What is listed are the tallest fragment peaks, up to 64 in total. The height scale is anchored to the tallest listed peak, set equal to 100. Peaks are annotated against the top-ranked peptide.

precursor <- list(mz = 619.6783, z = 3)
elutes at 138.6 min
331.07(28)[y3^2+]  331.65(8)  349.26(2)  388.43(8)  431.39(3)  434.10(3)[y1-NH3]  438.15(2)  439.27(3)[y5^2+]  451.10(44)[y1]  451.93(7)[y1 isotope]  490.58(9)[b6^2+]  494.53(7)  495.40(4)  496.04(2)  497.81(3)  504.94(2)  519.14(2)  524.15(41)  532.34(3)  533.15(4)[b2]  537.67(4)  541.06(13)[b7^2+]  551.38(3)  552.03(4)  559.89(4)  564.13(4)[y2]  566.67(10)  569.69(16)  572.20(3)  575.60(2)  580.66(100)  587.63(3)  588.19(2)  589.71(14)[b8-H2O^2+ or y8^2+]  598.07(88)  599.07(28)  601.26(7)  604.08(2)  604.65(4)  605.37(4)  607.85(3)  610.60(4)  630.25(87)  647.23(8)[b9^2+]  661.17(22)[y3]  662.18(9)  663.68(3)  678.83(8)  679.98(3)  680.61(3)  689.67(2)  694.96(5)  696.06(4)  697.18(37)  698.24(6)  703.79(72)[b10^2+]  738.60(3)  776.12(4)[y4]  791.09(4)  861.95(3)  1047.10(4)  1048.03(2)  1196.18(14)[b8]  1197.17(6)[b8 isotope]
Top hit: [TMTpro]-N[Deamidated]LFGNETDPIK[TMTpro]
Confidence: tentative, 50%
Not ruled out: [TMTpro]-NLFGN[Deamidated]ETDPIK[TMTpro], tentative, 45%
Localization is not certain.
Observed mass: 1856.013 Da

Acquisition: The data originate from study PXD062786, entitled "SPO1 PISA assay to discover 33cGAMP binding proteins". The analysed material came from Bacillus phage SPO1. Conditions of this sample: material: phage-infected cell lysate; extract: soluble protein after heat treatment (PISA); multiplexed conditions: buffer control, 3′3′-cGAMP 200 µM, 3′3′-cGG 200 µM; heat gradient 48–58 °C. The peptides come from proteins digested with trypsin. Instrument: Orbitrap Eclipse, CID. Fragments were measured at unit resolution, so match them within 0.5 m/z.